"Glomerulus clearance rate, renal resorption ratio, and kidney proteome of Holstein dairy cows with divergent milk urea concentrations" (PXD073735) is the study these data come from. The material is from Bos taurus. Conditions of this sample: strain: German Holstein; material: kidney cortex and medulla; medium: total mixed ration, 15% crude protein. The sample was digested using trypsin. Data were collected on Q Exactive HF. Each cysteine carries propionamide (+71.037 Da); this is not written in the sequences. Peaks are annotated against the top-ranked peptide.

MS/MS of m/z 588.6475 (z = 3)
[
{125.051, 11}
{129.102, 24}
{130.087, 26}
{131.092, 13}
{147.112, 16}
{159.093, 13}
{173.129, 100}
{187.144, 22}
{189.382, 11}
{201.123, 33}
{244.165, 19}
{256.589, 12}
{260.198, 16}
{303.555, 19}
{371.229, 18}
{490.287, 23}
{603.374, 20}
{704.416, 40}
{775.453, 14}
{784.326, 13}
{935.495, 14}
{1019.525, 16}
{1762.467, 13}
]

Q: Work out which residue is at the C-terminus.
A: K (lysine).

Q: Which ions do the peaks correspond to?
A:
147.112: y1
260.198: y2
490.287: y4
603.374: y5
704.416: y6
775.453: y7
1019.525: y9
201.123: b2
129.102: y1-H2O
130.087: y1-NH3
371.229: y3-H2O
173.129: a2

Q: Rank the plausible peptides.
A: TVTTASALDEATLTELK [99%]